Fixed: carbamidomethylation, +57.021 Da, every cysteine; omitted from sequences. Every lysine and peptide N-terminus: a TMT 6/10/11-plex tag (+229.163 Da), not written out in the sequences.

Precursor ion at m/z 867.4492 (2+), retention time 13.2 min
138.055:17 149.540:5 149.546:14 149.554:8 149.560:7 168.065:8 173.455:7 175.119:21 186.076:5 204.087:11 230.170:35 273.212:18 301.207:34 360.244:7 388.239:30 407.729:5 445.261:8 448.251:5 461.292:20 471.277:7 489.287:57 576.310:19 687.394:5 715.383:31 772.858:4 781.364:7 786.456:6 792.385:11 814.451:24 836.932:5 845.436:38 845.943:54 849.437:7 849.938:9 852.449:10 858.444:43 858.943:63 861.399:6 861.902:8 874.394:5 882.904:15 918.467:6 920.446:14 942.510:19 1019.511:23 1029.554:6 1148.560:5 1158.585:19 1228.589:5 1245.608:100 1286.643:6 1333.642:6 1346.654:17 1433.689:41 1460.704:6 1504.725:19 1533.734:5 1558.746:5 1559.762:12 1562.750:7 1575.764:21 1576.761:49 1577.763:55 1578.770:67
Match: ASTPEVQSEQSSVR - secure, 99%
Modifications: only the fixed ones | Calculated mass: 1732.8794 Da | Precursor mass error: +2.5 ppm | Matched intensity: 58% | Cleavages seen: 11 of 13 | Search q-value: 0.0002 | Organism: Homo sapiens | Observed mass: 1732.884 Da
Assigned peaks: y1 = 175.119, y4 = 448.251, y5 = 576.310, y7 = 792.385, y8 = 920.446, y9 = 1019.511, y10 = 1148.560, y11 = 1245.608, y12 = 1346.654, y13 = 1433.689, b1 = 301.207, b2 = 388.239, b3 = 489.287, b5 = 715.383, b6 = 814.451, b7 = 942.510, b9 = 1158.585, b10 = 1286.643, b12 = 1460.704, b13 = 1559.762, y11-NH3 = 1228.589, b3-H2O = 471.277, a1 = 273.212, a2 = 360.244, a3 = 461.292, a6 = 786.456, precursor-H2O++ = 858.444, intact tag = 230.170, precursor-H2O++ isotope = 858.943

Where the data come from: The specimen is from Homo sapiens. Experimental condition: material: sperm from semen; clinical group: normal. Peptides were produced with trypsin as the protease. How were the spectra acquired? On Orbitrap Fusion, using HCD.